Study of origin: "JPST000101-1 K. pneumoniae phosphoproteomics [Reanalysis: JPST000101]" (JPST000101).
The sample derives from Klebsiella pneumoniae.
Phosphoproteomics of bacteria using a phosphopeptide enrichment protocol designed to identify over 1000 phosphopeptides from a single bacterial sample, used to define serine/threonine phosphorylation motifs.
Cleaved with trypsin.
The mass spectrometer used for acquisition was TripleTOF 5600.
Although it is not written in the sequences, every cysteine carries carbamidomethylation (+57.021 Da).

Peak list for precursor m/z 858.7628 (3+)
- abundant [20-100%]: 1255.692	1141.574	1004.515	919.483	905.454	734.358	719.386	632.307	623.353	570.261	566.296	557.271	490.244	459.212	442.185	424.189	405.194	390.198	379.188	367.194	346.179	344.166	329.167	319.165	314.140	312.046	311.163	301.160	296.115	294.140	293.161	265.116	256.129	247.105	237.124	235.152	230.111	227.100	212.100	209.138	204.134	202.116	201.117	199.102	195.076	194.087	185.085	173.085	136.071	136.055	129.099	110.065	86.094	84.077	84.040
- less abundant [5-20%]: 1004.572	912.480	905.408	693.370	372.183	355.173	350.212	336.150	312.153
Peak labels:
ion	m/z
y2	204.134
y3	319.165
y4	390.198
y8	905.454
y9	1004.515
y10	1141.574
b2	230.111
y4-H2O	372.183
b2-H2O	212.100
b3-NH3	312.153
a2	202.116
int(ASP)	256.129
int(SPE)	314.140
int(PESQQ)	570.261
Imm-L/I	86.094
Suggested sequence: QTVYTASPESQQIHVWSLEADGK 90%
Error: +10.4 ppm | Share of listed intensity explained: 28% | From protein: 6-phosphogluconolactonase (pgl, A6T6J6) | Protein positions: 3-25 | Species: Klebsiella pneumoniae | Order taken from the database: Q1-T2, V3-I13, W16-E19, G22-K23